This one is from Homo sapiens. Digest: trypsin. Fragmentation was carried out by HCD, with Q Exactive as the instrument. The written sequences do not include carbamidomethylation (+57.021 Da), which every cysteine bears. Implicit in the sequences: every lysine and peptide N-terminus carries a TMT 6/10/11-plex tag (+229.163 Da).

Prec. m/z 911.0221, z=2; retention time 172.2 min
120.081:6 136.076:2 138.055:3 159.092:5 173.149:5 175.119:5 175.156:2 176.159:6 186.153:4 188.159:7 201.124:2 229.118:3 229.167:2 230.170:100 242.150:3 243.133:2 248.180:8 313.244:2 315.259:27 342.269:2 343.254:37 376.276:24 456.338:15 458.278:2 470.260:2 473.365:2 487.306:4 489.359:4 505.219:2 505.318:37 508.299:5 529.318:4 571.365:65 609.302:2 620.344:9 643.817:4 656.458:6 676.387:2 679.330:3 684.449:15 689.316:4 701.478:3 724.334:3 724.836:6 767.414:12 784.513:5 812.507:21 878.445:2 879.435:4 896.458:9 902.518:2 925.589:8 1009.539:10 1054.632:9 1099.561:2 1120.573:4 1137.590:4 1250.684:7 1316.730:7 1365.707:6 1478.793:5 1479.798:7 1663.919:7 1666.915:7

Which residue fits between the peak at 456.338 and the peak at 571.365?
The separation is 115.027, consistent with aspartate (D) at residue mass 115.027.

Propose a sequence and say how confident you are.
ILDLQLEFDEK [almost certain]

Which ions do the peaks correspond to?
cleaved tag (230.170), b3 (571.365), y2 (505.318), b1 (343.254), a1 (315.259), y1 (376.276), b5 (812.507), b4 (684.449), b2 (456.338), y4 (767.414), y6 (1009.539), b7 (1054.632), y5 (896.458), y3 (620.344), b6 (925.589), y8 (1250.684), b9 (1316.730), y10 isotope (1479.798), y9 (1365.707), a4 (656.458), F immonium (120.081), a5 (784.513), y10 (1478.793), y2-H2O (487.306), y7-NH3 (1120.573), y7 (1137.590), y5-NH3 (879.435), int LD (229.118), int LQ (242.150), int LE (243.133), int LD-CO (201.124), p-NH3^2 (902.518), y5-H2O (878.445), int LDLQ (470.260)

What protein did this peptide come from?
Leucine--tRNA ligase, cytoplasmic (LARS1, Q9P2J5), residues 1007 to 1017.

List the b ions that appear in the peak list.
b1, b2, b3, b4, b5, b6, b7 and b9.

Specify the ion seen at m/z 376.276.
Peak at m/z 376.276, assigned y1: the last residue (K), charge 1+.